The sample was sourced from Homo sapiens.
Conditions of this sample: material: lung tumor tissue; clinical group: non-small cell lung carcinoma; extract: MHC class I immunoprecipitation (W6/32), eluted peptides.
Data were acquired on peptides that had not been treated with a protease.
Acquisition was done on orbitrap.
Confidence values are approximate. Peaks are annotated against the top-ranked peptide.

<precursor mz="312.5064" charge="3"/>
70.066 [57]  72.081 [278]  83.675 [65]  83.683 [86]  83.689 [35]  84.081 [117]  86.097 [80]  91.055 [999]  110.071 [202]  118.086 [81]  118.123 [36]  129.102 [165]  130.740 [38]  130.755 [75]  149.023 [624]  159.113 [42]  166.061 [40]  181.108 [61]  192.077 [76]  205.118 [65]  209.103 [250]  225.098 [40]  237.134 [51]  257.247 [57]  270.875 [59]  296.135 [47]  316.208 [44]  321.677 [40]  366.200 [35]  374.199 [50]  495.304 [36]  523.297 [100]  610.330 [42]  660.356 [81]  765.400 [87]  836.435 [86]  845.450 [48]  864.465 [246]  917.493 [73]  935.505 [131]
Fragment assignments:
118.086,y1 +V
205.118,y2 +S
864.465,y8
209.103,b2 +AH
296.135,b3 +S
366.200,b7^2
181.108,a2
935.505,precursor
72.081,V immonium
84.081,K-NH3 immonium
110.071,H immonium
Plausible peptides:
1. AHSAKVHSV - 0.99
Formula: C40H66N14O12; Precursor mass error: -1.2 ppm; Matched intensity: 31%; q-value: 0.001; From protein: THO complex subunit 3 (THOC3, Q96J01); Position in protein: 53-61; Neutral mass: 934.497 Da; Residues whose order the peaks leave open: A4-H7